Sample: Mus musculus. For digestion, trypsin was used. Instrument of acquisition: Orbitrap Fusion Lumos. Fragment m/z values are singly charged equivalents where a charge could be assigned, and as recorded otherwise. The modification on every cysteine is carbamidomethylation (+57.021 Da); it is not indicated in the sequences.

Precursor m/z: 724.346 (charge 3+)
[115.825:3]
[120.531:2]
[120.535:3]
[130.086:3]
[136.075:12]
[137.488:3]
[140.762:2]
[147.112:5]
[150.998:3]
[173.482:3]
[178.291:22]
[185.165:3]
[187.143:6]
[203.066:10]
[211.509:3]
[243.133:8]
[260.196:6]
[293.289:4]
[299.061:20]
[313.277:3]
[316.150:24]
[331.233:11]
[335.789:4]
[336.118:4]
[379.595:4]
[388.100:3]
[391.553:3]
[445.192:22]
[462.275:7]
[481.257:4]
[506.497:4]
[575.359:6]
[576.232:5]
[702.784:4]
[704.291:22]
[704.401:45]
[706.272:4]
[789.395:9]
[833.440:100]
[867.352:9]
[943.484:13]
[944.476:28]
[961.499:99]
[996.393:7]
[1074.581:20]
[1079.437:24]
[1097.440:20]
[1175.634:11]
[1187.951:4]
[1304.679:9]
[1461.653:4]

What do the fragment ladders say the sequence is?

Precursor record: m/z 724.346 | charge 3+ | neutral mass 2170.016 Da.

y series, C-terminal residue first, counted from water plus a proton (19.018):
y1 147.112: +128.094 = K
y2 260.196: +113.084 = L/I
y3 331.233: +71.037 = A
y4 462.275: +131.042 = M
y5 575.359: +113.084 = L/I
y6 704.401: +129.042 = E
y7 833.440: +129.039 = E
y8 961.499: +128.059 = Q
y9 1074.581: +113.082 = L/I
y10 1175.634: +101.053 = T
y11 1304.679: +129.045 = E
Step from the final y ion to the whole peptide (MH+): 866.34 = residues not identified by this step

The b ions, taken from the N-terminus, build up from a proton (1.007):
b2 203.066: +202.059 = a gap that fits A + M, or D + S (order open)
b3 316.150: +113.084 = L/I
b4 445.192: +129.042 = E
b5 576.232: +131.040 = M
b6 704.291: +128.059 = Q
b7 867.352: +163.061 = Y
b8 996.393: +129.041 = E
b9 1097.440: +101.047 = T

Reading, N- to C-terminus: [202.059 Da]LEMQYETLQEELMALK (unresolved stretches are given as masses). Leu and Ile weigh the same, so both are written L.

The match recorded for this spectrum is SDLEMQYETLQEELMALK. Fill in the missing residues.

- SD: calculated 202.059, observed 202.059
Total: 2170.017 Da calculated, 2170.016 Da from the precursor.

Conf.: 99%
Fragment matches: 130.09 y1-NH3; 136.08 imm(Y); 147.11 y1; 203.07 b2; 243.13 internal-LE; 260.20 y2; 316.15 b3; 331.23 y3; 445.19 b4; 462.28 y4; 481.26 y8(2+); 575.36 y5; 576.23 b5; 704.29 b6; 704.40 y6; 789.40 y13-H2O(2+); 833.44 y7; 867.35 b7; 943.48 y8-H2O; 944.48 y8-NH3; 961.50 y8; 996.39 b8; 1074.58 y9; 1079.44 b9-H2O; 1097.44 b9; 1175.63 y10; 1304.68 y11